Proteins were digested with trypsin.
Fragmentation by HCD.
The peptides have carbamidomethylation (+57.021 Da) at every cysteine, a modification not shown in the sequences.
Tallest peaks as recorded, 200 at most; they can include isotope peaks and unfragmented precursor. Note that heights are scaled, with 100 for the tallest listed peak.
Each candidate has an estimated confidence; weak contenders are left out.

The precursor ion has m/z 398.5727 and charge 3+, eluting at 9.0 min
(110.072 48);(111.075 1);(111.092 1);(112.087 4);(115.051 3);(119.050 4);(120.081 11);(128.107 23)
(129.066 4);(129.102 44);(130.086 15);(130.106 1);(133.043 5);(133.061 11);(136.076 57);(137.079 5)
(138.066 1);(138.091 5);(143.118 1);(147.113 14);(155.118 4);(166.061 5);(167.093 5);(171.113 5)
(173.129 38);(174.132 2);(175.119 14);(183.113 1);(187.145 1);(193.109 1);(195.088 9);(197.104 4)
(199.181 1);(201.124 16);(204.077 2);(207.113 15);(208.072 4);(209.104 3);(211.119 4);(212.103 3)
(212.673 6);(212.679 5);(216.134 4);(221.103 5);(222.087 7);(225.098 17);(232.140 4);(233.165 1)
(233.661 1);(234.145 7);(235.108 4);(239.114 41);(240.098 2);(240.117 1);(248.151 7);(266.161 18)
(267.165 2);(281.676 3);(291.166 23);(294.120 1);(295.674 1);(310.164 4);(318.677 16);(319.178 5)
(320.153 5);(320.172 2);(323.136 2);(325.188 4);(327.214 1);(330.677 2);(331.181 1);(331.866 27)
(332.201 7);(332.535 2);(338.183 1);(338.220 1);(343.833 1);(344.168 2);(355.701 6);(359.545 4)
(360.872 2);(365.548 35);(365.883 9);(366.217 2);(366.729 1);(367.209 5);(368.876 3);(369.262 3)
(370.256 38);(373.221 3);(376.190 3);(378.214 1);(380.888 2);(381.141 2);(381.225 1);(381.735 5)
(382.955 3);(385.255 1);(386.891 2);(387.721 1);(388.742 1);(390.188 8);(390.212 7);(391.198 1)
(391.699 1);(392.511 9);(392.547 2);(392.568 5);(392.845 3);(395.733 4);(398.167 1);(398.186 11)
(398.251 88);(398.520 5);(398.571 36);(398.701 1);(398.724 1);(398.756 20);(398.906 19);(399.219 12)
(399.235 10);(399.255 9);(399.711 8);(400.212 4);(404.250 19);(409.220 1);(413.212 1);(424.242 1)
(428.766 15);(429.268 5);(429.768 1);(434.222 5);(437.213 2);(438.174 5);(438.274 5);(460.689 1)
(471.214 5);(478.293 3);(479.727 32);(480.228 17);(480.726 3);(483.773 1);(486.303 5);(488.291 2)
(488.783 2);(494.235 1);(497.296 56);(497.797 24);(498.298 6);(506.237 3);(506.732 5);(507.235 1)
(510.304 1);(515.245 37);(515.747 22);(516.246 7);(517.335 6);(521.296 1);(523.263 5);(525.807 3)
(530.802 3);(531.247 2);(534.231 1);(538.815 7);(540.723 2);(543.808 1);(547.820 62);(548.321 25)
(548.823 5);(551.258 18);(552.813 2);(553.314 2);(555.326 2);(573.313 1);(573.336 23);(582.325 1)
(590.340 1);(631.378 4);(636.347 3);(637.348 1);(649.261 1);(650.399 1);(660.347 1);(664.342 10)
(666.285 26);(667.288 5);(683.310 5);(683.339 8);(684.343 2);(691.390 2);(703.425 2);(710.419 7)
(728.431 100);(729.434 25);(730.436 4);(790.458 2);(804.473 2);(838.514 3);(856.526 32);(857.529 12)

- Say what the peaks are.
  * 147.113 = y1
* 234.145 = y2
* 291.166 = y3
* 404.250 = y4
* 517.335 = y5
* 631.378 = y6
* 728.431 = y7
* 856.526 = y8
* 428.766 = y8^2
* 497.296 = y9^2
* 331.866 = y9^3
* 547.820 = y10^2
* 365.548 = y10^3
* 201.124 = b2
* 338.183 = b3
* 790.458 = b7
* 395.733 = b7^2
* 129.102 = y1-H2O
* 130.086 = y1-NH3
* 216.134 = y2-H2O
* 710.419 = y7-H2O
* 838.514 = y8-H2O
* 488.291 = y9-H2O^2
* 488.783 = y9-NH3^2
* 538.815 = y10-H2O^2
* 183.113 = b2-H2O
* 320.172 = b3-H2O
* 660.347 = b6-NH3
* 330.677 = b6-NH3^2
* 173.129 = a2
* 392.568 = precursor-H2O^3
* 398.571 = precursor^3
* 325.188 = PNL internal
* 367.209 = THK internal
* 438.274 = PNLL internal
* 582.325 = PNLLGS internal
* 110.072 = immonium H
* 111.075 = immonium H+i
* 130.106 = y1-H2O+i
* 174.132 = a2+i
* 331.181 = b6-NH3^2+i
* 332.201 = y9^3+i
* 332.535 = y9^3+2i
* 365.883 = y10^3+i
* 366.217 = y10^3+2i
* 429.268 = y8^2+i
* 429.768 = y8^2+2i
* 497.797 = y9^2+i
* 498.298 = y9^2+2i
* 548.321 = y10^2+i
* 548.823 = y10^2+2i
* 729.434 = y7+i
* 730.436 = y7+2i
* 857.529 = y8+i

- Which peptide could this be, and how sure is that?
  VTHKPNLLGSK (0.99)